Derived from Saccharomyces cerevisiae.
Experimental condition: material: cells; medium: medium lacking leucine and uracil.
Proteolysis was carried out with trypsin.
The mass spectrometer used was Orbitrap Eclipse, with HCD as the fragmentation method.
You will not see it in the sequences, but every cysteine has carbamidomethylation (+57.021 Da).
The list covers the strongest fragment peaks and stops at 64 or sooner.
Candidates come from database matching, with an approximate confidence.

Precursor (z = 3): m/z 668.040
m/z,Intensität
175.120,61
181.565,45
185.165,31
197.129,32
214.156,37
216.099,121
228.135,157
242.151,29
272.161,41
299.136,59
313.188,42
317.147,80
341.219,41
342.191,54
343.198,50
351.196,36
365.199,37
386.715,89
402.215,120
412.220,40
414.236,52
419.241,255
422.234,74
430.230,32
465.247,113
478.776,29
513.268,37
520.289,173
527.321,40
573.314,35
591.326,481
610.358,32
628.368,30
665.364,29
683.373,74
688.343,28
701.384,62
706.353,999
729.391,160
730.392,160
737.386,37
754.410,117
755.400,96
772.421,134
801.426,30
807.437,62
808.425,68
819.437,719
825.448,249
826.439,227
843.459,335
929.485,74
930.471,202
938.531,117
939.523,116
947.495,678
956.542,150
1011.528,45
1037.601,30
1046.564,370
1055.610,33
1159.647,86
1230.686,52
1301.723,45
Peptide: TNTLTK[Acetyl]AAIVQIDATPFR
Confidence in the match: very strong
Elemental formula: C89H148N24O28
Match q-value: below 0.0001
Source protein: Small ribosomal subunit protein eS8A (RPS8A, P0CX39)
Protein positions: 93-110
Observed mass: 2001.098 Da
Residues whose order the peaks leave open: T1-N2, T5-K6, P16-F17
Annotation:
175.120,y1
214.156,int(K[Acetyl]A-CO)
216.099,b2
228.135,int(VQ)
242.151,int(K[Acetyl]A)
272.161,int(TK[Acetyl])
299.136,b3-H2O
313.188,int(K[Acetyl]AA)
317.147,b3
341.219,int(IVQ)
342.191,b6-H2O^2
343.198,int(TK[Acetyl]A)
351.196,b6^2
386.715,b7^2
402.215,y3-NH3
412.220,b4-H2O
414.236,int(TK[Acetyl]AA)
419.241,y3
422.234,b8^2
430.230,b4
465.247,y8-H2O^2
478.776,b9^2
513.268,b5-H2O
520.289,y4
573.314,y5-H2O
591.326,y5
683.373,b6-H2O
688.343,y6-H2O
701.384,b6
706.353,y6
754.410,b7-H2O
755.400,b7-NH3
772.421,b7
801.426,y7-H2O
819.437,y7
825.448,b8-H2O
826.439,b8-NH3
843.459,b8
929.485,y8-H2O
930.471,y8-NH3
938.531,b9-H2O
939.523,b9-NH3
947.495,y8
956.542,b9
1037.601,b10-H2O
1046.564,y9
1055.610,b10
1159.647,y10
1230.686,y11
1301.723,y12